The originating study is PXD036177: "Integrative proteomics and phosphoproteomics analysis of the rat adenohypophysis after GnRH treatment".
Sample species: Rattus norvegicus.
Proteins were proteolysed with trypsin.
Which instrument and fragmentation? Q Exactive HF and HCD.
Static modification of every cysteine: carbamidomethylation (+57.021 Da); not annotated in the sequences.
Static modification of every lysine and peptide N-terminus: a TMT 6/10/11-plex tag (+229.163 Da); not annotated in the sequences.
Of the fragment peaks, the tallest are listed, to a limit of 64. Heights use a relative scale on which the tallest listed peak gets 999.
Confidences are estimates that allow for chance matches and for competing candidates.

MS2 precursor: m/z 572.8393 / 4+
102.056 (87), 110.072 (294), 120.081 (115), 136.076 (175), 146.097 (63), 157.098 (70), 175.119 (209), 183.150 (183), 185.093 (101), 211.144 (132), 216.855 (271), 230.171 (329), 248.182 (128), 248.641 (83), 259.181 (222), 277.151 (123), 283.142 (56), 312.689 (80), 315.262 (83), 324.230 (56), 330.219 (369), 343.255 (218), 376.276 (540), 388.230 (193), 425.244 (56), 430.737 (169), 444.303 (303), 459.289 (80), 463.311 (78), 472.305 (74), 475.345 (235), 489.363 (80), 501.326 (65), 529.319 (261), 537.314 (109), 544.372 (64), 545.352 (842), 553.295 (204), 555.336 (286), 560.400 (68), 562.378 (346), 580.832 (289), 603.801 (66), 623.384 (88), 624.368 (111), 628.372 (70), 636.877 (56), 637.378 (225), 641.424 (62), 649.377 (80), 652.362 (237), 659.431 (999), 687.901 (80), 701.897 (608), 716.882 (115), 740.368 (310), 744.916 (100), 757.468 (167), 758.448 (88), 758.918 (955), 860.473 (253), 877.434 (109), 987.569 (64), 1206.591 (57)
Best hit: VKEEESLENIPSVK [0.99]
Modified residues: only the fixed ones; Theoretical neutral mass: 2287.3244 Da; Intensity explained: 52%; Residues whose order the peaks leave open: V1-E5
Ion assignments:
376.276	y1
475.345	y2
562.378	y3
659.431	y4
330.219	y4^2
537.314	b5^2
580.832	b6^2
637.378	b7^2
701.897	b8^2
758.918	b9^2
544.372	y3-H2O
545.352	y3-NH3
641.424	y4-H2O
628.372	b7-H2O^2
157.098	int(PS-CO)
183.150	int(IP-CO)
185.093	int(PS)
211.144	int(IP)
102.056	imm E
230.171	intact tag